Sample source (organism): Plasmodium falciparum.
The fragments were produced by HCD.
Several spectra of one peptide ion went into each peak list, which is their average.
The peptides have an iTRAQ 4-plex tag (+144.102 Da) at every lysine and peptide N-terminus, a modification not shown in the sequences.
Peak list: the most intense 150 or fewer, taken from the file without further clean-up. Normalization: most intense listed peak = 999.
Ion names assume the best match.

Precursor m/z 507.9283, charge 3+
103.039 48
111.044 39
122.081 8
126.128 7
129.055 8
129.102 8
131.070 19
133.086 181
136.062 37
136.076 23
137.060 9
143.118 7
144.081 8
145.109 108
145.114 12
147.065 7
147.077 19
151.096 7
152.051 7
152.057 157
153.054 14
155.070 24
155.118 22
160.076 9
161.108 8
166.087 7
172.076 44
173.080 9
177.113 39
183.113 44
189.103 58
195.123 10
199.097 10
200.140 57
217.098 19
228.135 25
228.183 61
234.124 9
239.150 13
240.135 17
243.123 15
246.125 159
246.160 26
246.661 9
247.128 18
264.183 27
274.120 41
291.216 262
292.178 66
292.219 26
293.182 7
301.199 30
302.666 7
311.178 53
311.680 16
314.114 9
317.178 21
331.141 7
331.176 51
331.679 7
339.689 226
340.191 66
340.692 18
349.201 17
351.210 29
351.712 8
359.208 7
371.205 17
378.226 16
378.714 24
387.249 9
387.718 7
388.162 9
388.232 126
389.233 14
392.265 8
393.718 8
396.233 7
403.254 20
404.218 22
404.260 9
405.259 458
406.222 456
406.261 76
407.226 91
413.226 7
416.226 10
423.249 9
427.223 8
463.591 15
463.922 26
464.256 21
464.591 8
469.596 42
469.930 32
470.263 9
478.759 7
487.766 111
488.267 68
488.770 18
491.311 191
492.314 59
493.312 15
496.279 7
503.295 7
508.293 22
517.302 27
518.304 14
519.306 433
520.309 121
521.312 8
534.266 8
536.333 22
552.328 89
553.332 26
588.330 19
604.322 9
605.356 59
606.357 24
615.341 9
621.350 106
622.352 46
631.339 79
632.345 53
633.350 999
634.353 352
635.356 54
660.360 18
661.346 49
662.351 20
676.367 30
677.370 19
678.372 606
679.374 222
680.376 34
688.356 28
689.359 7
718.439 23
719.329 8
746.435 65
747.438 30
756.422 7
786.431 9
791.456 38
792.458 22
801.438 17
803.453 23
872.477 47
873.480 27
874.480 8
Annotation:
y1	291.216
y2	405.259
y3	552.328
y4	719.329
b1	292.178
b2	349.201
b3	406.222
b4	519.306
b5	633.350
b6	746.435
b7	803.453
y2-18	387.249
y2-17	388.232
y4-98	621.350
y4-98(2+)	311.178
y5-98	678.372
y5-98(2+)	339.689
y6-98	791.456
y6-98(2+)	396.233
b5-18	615.341
b7-17	786.431
b8-98	872.477
a1	264.183
a3	378.226
a4	491.311
a5	605.356
a6	718.439
int(IN-28)	200.140
int(IN)	228.135
intact tag	145.109
y1+i	292.219
b1+i	293.182
y4-98(2+)+i	311.680
y5-98(2+)+i	340.191
y5-98(2+)+2i	340.692
y2-17+i	389.233
y2+i	406.261
b3+i	407.226
a4+i	492.314
a4+2i	493.312
b4+i	520.309
b4+2i	521.312
y3+i	553.332
a5+i	606.357
y4-98+i	622.352
b5+i	634.353
b5+2i	635.356
y5-98+i	679.374
y5-98+2i	680.376
b6+i	747.438
y6-98+i	792.458
b8-98+i	873.480
b8-98+2i	874.480
Proposed peptide: FGGINIGS(ph)FNK
Certainty: confident, 99%
Other contenders: none
Intensity explained: 71%
Cleavages seen: 10 of 10
Order not shown by the fragments: none